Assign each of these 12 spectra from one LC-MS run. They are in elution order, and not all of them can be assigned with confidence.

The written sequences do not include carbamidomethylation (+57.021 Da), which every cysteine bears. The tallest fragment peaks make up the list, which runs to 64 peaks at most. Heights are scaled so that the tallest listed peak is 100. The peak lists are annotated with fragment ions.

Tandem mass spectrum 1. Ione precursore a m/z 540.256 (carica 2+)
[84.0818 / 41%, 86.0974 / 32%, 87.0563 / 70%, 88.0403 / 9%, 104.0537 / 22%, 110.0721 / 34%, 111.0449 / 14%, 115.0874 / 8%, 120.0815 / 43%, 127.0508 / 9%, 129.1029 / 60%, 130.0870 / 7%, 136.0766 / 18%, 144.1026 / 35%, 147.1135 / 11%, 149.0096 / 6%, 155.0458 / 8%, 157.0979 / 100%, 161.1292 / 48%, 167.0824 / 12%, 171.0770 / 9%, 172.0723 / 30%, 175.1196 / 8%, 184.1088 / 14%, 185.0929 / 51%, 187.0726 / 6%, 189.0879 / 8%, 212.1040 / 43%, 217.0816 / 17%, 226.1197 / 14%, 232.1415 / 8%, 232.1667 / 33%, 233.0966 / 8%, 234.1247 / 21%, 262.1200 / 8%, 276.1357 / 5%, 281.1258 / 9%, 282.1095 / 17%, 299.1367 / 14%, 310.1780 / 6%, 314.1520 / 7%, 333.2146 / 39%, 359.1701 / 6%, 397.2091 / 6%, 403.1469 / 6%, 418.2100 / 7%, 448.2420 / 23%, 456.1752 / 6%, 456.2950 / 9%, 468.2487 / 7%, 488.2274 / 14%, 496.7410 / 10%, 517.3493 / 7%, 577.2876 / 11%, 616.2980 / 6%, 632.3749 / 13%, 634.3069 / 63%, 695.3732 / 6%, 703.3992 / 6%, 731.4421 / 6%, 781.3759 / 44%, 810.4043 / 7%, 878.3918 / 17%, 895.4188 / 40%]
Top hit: none found
Neutral mass: 1078.497 Da

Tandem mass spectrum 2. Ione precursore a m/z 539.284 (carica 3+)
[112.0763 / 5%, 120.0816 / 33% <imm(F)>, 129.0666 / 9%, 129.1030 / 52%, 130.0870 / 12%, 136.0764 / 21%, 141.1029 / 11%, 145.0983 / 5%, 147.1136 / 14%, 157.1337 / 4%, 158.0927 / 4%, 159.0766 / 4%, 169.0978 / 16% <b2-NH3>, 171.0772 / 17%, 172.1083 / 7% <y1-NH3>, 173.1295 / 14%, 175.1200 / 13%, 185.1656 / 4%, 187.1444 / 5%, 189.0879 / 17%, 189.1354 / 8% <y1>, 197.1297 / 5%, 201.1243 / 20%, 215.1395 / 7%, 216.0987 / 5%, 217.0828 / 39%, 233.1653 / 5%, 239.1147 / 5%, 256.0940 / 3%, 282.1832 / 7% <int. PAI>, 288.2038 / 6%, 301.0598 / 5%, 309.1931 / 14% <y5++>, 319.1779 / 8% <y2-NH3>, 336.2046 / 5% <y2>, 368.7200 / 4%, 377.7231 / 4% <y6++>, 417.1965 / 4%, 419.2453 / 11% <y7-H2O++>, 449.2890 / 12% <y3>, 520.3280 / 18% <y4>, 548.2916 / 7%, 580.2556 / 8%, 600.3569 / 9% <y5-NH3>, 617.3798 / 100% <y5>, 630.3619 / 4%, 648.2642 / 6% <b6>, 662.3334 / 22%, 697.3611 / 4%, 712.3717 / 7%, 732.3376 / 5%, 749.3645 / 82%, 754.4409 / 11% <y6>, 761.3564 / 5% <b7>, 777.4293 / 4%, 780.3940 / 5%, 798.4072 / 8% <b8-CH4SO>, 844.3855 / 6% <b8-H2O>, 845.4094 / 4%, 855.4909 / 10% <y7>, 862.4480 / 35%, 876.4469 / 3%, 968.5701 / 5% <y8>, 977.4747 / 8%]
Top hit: KGM[+15.9949]DAELTHPAIFR[+14.0157]
Conf.: 85%
Elemental formula: C71H114N20O21S; Calculated monoisotopic mass: 1614.8188 Da; Protein match: Putative PQQ biosynthesis protein C (pqqC, Q1PYI1); Residues: 90-103; Neutral mass: 1614.830 Da; Residues the ladder does not order: K1-E6

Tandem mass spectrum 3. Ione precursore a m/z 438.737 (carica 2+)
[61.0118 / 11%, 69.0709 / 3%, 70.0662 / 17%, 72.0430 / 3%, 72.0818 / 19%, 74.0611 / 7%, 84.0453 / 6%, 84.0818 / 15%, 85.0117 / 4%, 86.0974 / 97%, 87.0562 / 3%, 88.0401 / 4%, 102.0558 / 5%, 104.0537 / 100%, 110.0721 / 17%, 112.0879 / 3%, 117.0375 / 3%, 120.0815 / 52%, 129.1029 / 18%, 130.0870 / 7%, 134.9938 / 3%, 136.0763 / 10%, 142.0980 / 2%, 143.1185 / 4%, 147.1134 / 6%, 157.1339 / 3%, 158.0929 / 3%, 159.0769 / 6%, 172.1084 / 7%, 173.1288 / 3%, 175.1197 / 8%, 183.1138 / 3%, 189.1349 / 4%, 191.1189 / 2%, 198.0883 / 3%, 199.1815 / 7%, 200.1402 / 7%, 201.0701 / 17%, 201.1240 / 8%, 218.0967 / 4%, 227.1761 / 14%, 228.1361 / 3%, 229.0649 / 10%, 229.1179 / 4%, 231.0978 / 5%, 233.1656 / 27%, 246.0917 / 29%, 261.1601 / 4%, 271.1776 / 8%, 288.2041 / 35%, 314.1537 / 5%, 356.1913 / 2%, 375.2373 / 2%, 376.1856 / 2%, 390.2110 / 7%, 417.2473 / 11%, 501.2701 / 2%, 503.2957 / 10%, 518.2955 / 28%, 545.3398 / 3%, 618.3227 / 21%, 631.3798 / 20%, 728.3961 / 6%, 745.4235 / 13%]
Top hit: no confident match
Neutral mass: 875.459 Da

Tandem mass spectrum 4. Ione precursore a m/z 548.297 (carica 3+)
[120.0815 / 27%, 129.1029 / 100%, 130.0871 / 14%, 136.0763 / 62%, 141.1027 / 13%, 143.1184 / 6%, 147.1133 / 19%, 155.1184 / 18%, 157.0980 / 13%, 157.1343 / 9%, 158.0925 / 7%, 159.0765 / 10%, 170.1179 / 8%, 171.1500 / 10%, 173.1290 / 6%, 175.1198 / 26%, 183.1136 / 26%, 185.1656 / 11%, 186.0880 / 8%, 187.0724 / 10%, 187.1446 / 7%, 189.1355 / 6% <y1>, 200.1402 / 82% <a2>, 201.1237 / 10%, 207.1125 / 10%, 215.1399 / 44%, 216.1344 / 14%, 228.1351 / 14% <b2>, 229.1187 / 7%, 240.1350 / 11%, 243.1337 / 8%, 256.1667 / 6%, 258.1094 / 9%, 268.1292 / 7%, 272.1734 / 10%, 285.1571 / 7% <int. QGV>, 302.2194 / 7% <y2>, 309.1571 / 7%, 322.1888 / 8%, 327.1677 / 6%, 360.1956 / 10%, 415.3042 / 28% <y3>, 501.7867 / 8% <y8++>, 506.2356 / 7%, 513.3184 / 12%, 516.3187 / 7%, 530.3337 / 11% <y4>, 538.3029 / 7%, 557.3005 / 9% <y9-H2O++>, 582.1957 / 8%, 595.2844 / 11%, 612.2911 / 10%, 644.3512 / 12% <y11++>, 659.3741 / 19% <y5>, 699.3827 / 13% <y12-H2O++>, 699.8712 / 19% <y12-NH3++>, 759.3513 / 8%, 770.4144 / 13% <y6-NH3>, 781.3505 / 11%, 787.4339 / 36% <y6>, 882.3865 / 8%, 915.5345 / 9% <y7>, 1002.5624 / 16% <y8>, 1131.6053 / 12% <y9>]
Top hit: NLQGVESKQEDLIR[+14.0157]
Conf.: 60%
Other possibilities: NLQGVESKQE[+14.0157]DLIR, 5%
Neutral mass: 1641.869 Da

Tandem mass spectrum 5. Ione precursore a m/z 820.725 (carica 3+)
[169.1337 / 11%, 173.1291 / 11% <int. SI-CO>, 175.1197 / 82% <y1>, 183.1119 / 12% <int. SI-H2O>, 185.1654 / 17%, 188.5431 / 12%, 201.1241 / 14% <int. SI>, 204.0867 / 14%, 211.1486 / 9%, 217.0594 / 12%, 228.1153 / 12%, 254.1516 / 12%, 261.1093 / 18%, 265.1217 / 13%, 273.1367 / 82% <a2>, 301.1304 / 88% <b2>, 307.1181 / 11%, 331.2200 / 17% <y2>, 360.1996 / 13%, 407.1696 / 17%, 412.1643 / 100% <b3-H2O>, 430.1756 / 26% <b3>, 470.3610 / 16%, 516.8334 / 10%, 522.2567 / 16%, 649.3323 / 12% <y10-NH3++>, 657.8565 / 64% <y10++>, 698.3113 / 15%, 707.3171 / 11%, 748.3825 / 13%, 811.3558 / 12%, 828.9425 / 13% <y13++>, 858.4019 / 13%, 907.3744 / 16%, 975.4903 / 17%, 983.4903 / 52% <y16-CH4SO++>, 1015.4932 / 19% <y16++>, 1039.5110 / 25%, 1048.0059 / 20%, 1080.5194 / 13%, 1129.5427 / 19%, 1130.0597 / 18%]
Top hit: HYEPM[+15.9949]ENLDHSIFIEQERR at M+1
Conf.: 80%
Neutral mass: 2459.153 Da (M+1 peak)

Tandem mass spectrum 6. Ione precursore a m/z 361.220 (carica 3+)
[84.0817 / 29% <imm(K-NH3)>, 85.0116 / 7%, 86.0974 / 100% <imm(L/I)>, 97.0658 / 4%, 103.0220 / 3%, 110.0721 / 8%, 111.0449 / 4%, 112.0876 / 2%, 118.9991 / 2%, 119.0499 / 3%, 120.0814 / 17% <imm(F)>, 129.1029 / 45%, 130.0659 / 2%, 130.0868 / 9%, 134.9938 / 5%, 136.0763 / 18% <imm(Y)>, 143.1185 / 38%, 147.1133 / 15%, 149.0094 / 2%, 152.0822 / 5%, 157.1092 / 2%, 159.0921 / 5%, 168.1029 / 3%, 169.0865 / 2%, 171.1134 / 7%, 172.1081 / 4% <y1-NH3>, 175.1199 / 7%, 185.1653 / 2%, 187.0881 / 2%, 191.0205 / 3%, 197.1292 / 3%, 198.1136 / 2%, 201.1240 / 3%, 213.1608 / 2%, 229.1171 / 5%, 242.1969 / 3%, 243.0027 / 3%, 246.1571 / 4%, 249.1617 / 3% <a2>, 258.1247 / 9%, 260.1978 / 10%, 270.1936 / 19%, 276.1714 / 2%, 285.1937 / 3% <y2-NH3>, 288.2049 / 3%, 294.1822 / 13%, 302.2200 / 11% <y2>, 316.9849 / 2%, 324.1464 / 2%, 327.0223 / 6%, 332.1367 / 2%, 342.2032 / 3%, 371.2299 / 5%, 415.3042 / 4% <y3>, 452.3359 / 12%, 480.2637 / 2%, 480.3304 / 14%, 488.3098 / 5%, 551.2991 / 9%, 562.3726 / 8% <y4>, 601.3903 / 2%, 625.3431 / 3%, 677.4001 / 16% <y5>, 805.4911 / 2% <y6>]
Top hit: LYKDFLLR[+14.0157]
Conf.: 65%
Neutral mass: 1080.638 Da

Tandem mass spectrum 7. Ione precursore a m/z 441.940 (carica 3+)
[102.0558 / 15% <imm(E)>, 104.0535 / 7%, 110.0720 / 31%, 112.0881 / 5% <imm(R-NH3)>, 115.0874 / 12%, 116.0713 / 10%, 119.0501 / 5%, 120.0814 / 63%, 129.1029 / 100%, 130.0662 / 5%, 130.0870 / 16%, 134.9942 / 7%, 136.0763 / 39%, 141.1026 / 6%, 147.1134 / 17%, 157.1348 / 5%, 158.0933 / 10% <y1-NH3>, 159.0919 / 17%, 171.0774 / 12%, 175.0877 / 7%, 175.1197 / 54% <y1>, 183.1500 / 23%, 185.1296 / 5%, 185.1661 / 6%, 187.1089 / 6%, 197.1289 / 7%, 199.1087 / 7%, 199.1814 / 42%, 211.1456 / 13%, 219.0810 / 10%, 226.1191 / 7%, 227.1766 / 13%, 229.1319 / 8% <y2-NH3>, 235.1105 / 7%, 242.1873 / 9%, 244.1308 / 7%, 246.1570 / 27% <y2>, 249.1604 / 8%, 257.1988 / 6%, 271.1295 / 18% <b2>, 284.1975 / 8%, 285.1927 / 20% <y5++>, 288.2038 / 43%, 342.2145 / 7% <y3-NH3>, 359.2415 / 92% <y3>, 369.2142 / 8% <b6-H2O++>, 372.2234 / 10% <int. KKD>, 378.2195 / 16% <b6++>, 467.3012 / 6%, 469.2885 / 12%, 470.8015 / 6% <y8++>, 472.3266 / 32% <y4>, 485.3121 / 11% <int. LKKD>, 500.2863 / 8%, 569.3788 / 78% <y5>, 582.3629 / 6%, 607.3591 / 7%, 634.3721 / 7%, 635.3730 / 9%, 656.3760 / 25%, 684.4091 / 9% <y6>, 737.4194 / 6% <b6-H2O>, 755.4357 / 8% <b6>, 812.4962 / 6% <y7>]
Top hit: [+27.9949]-ELLKKDPLLAR
Conf.: 85%
Elemental formula: C60H106N16O17; Calculated monoisotopic mass: 1322.7922 Da; Protein match: Hypothetical (Triheme) protein (KsCSTR_28140, Q1Q0T9); Residues: 132-142; Neutral mass: 1322.798 Da; Residues the ladder does not order: E1-L2

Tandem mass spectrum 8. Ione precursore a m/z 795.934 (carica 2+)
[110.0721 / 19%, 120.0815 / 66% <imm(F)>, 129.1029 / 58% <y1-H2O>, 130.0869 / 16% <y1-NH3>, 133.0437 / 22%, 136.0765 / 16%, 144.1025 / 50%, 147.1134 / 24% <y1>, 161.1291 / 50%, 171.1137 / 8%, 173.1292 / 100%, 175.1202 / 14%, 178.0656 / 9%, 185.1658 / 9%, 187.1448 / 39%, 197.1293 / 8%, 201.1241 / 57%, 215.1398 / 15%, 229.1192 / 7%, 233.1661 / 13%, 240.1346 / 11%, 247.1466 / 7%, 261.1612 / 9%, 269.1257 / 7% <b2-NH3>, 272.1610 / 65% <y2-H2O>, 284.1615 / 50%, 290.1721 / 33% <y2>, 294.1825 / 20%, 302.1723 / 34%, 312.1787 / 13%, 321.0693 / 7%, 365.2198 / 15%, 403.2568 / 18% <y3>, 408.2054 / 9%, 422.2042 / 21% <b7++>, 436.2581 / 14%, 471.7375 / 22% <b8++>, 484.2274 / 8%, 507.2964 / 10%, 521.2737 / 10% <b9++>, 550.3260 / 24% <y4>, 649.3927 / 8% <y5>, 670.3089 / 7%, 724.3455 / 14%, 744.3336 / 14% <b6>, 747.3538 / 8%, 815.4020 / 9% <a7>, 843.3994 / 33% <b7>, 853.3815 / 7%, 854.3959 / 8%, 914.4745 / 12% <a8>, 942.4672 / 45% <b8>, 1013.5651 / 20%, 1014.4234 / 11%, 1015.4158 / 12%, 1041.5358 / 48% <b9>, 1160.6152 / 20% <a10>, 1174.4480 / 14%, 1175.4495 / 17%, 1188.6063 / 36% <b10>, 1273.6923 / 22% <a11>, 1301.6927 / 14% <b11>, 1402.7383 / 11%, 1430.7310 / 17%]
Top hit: ERTNENVVVFLE[+14.0157]K
Conf.: 85%
Elemental formula: C70H115N19O23; Calculated monoisotopic mass: 1589.8413 Da; Neutral mass: 1589.853 Da; Residues the ladder does not order: E1-N6

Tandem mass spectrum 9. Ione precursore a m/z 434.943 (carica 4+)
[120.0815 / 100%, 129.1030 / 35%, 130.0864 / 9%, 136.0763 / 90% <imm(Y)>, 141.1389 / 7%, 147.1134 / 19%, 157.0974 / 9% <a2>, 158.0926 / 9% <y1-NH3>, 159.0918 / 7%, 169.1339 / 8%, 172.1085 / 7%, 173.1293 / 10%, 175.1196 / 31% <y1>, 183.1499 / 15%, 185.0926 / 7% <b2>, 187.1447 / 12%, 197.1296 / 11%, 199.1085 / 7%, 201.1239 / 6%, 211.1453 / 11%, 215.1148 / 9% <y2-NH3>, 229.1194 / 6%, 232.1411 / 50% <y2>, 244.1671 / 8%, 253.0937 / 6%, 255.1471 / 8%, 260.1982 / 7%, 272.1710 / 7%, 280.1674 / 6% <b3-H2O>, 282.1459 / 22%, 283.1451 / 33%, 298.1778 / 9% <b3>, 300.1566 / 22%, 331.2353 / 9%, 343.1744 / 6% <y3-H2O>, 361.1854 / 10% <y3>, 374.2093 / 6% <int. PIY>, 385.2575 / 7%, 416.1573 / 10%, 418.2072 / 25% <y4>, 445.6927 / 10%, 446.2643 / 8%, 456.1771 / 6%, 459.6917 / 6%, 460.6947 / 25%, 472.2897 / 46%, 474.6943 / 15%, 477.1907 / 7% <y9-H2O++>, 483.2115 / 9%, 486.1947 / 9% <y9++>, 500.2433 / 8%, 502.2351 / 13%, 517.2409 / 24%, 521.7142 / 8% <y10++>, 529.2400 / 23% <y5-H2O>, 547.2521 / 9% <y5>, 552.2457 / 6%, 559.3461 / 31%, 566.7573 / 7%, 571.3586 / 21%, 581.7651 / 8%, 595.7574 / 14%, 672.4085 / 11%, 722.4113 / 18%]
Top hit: SPIYYAAGSIEEGEGR with a calcium ion in place of two protons (+37.947 Da) (unlocalised)
Conf.: 90%
Protein match: Hydrazine synthase subunit alpha (kuste2861, Q1Q0T2); Residues: 154-169; Neutral mass: 1735.743 Da

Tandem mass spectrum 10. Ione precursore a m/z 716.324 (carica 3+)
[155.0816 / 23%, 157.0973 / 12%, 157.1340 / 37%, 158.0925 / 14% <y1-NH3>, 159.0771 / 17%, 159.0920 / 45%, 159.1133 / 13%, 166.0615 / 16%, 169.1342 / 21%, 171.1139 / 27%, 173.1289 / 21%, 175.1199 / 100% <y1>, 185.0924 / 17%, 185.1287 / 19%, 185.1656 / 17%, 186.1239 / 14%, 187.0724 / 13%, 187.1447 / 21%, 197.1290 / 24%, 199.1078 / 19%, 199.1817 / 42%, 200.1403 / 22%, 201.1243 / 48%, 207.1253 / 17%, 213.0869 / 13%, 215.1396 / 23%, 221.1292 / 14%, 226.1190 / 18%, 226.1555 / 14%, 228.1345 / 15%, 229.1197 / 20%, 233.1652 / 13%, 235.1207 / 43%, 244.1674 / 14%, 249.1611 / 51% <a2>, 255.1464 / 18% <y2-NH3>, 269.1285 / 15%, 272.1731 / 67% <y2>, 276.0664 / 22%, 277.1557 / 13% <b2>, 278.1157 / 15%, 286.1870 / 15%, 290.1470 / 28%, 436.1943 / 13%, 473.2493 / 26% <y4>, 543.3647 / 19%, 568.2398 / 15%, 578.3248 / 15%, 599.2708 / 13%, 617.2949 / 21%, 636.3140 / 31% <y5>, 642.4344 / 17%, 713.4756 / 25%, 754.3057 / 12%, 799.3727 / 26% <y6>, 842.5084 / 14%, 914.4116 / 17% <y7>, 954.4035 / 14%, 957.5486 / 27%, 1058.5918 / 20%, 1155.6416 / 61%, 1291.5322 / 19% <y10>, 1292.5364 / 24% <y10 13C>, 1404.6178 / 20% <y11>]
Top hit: LYDNPHIDFDDYYNSPR at M+3
Conf.: 98%
Elemental formula: C97H130N24O32; Calculated monoisotopic mass: 2142.9283 Da; Protein match: Putative mitochondrial processing peptidase (KsCSTR_31440, Q1Q4Y9); Residues: 565-581; Neutral mass: 2145.950 Da (M+3 peak); Residues the ladder does not order: L1-Y2, D3-H6, D8-D10, N14-S15

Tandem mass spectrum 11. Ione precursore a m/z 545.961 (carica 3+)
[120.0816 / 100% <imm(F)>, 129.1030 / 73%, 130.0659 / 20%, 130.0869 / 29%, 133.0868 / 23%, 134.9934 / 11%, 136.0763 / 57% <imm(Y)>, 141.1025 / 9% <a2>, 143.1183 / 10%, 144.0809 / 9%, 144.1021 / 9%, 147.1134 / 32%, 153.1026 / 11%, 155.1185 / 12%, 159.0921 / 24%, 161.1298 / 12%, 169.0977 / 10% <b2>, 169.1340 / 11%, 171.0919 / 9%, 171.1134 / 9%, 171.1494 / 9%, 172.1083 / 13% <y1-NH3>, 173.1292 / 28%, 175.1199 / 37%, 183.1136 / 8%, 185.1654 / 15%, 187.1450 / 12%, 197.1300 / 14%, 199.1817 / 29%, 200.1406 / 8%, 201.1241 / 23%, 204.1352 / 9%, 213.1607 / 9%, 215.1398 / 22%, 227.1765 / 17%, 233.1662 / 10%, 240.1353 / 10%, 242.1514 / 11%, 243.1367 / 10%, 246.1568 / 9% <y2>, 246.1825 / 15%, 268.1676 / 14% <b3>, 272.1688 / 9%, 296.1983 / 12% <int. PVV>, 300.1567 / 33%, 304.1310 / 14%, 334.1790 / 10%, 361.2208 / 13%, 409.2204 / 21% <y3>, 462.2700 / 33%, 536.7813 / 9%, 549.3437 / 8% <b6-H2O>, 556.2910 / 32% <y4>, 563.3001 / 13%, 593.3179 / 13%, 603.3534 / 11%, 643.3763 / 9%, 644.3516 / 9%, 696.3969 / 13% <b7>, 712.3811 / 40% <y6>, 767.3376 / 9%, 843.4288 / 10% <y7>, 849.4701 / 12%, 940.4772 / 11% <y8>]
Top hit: APVVTVEPMGVFYGR[+14.0157]
Conf.: 80%
Neutral mass: 1634.861 Da

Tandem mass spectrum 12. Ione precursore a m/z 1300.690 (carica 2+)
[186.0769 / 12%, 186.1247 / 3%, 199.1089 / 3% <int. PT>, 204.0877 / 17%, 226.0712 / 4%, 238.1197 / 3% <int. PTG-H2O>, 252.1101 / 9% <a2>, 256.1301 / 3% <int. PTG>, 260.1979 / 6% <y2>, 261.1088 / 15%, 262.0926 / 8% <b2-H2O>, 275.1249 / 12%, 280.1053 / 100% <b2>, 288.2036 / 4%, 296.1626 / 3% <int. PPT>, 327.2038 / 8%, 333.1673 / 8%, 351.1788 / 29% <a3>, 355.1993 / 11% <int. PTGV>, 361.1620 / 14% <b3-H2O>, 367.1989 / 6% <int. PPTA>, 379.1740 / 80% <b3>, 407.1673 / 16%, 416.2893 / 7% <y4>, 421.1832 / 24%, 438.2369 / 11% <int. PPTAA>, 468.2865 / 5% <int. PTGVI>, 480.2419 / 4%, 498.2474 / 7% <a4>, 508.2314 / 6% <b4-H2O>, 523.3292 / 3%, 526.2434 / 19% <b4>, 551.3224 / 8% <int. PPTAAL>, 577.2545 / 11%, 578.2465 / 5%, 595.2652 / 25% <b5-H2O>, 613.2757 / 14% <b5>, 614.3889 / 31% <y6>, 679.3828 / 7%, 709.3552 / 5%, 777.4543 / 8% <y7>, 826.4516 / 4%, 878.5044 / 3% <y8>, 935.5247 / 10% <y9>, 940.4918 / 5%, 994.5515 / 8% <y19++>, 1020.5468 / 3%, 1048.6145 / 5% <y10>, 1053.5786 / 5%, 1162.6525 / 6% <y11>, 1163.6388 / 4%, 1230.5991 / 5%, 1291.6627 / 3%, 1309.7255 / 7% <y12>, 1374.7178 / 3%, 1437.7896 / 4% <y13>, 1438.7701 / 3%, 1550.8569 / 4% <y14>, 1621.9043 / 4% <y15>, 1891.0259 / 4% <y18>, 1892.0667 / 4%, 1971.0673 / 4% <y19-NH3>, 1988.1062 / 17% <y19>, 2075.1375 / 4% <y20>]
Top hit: [+27.9949]-HNVFSPPTAALQFNLGTYPTGVIK
Conf.: 90%
Elemental formula: C121H182N30O34; Calculated monoisotopic mass: 2599.3435 Da; Neutral mass: 2599.365 Da; Residues the ladder does not order: H1-N2, P7-A9, P19-T20, G21-V22, I23-K24

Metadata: The study's record names Candidatus Kuenenia stuttgartensis and Candidatus Brocadia sapporoensis. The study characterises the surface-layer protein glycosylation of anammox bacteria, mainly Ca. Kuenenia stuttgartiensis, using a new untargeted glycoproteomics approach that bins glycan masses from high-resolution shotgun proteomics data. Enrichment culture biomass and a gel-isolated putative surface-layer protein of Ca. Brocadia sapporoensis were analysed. Recorded for this sample: material: enrichment culture biomass. The enzyme used for digestion was trypsin. Acquired on Q Exactive with HCD.